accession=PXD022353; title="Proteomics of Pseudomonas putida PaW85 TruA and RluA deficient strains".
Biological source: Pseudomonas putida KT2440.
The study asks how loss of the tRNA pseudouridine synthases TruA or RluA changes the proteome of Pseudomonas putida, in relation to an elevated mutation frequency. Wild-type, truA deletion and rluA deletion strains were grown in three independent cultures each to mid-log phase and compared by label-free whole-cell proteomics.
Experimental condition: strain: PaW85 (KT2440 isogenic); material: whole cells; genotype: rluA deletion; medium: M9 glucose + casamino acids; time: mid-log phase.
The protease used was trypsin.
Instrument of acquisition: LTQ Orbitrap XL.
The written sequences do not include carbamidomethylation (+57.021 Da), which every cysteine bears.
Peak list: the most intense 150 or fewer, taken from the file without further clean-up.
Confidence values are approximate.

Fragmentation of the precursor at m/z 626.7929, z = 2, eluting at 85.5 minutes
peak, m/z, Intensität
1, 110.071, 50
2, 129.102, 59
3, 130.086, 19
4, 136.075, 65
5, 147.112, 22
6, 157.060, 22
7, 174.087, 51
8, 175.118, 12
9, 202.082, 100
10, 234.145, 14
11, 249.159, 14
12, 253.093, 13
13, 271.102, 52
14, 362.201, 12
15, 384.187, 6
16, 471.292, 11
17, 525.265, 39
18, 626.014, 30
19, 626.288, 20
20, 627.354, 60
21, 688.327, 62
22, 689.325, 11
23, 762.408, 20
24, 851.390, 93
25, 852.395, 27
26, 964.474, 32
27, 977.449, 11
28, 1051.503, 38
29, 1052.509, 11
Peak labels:
- 147.112: y1 +K
- 234.145: y2 +S
- 362.201: y3 +Q
- 525.265: y4 +Y
- 688.327: y5 +Y
- 851.390: y6 +Y
- 964.474: y7 +L
- 1051.503: y8 +S
- 202.082: b2 +NS
- 129.102: y1-18
- 130.086: y1-17
- 271.102: b3-18
- 384.187: b4-18
- 174.087: a2
- 136.075: imm(Y)
- 689.325: y5 M+1
- 852.395: y6 M+1
- 1052.509: y8 M+1
Candidates:
* NSSLYYYQSK (prob. 0.99)
PTMs: none; Elemental formula: C57H81N13O19; Intensity explained: 73%; From protein: Alpha-2-macroglobulin (yfhM, Q88QC4); Position in protein: 210-219; Taxon: Pseudomonas putida; Measured neutral mass: 1251.571 Da